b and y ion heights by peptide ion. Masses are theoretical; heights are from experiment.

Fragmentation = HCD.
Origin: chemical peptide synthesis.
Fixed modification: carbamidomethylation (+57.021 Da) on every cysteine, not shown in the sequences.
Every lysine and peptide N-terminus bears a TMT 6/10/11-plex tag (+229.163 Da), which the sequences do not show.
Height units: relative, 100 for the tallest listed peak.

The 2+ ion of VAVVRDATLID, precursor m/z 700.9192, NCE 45
134.045	2	y1
247.129	14	y2
329.239	51	b1
377.760	12	b5++
400.276	68	b2
435.274	37	b6++
470.793	7	b7++
499.344	100	b3
521.316	24	b8++
577.858	13	b9++
598.413	47	b4
634.400	2	b10++
803.426	3	y7
869.541	5	b6
902.494	2	y8
940.578	2	b7
1001.563	3	y9
1041.625	5	b8
1072.600	12	y10
1154.709	2	b9

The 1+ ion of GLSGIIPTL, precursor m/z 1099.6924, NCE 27
330.202	3	y3
400.276	4	b2
443.286	1	y4
487.308	4	b3
544.329	4	b4
657.413	38	b5
770.497	100	b6
867.550	1	b7
968.598	4	b8

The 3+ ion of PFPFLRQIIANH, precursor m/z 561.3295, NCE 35
156.077	95	y1
270.120	11	y2
341.157	7	y3
474.291	25	b2
494.303	14	b6++
556.322	29	y9++
558.332	16	b7++
614.874	34	b8++
671.416	48	b9++
706.934	40	b10++
718.413	18	b4
763.956	100	b11++
831.497	7	b5

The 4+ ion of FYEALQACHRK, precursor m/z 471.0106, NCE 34
266.692	1	y2++
335.222	4	y3++
376.276	5	y1
377.239	15	b1
381.220	2	y7+++
415.237	9	y4++
450.755	57	y5++
514.785	100	y6++
540.302	26	b2
571.327	34	y7++
606.845	19	y8++
669.345	35	b3
671.367	3	y9++
740.382	32	b4
853.466	3	b5

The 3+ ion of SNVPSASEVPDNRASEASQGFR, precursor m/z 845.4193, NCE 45
175.119	46	y1
317.202	38	b1
322.187	3	y2
379.209	8	y3
431.245	100	b2
441.209	3	y8++
507.267	6	y4
530.314	70	b3
594.299	10	y5
611.800	34	y11++
665.337	24	y6
714.398	12	b5
717.840	3	y13++
785.435	11	b6
794.379	8	y7
872.468	9	b7
881.411	20	y8
952.448	24	y9
1001.510	16	b8
1002.972	3	y19++
1180.569	4	b21++

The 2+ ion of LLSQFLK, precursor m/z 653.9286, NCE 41
343.254	100	b1
376.276	79	y1
456.338	48	b2
489.360	37	y2
543.370	29	b3
636.428	32	y3
671.429	34	b4
764.487	12	y4
818.497	30	b5
851.519	34	y5
931.581	12	b6
964.603	27	y6

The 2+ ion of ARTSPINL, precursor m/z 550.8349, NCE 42
132.102	33	y1
246.145	58	y2
301.207	10	b1
323.198	71	b4++
359.229	2	y3
371.724	90	b5++
428.266	94	b6++
456.282	21	y4
457.308	17	b2
485.288	100	b7++
543.314	4	y5
558.356	6	b3
645.388	15	b4
742.441	12	b5
800.462	2	y7
855.525	17	b6
969.568	8	b7

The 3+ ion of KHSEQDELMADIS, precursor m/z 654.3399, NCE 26
106.050	1	y1
110.071	6	H immonium
219.134	6	y2
470.784	1	b4++
534.814	2	b5++
592.327	9	b6++
656.849	30	b7++
713.391	69	b8++
778.911	23	b9++
814.429	11	b10++
871.943	100	b11++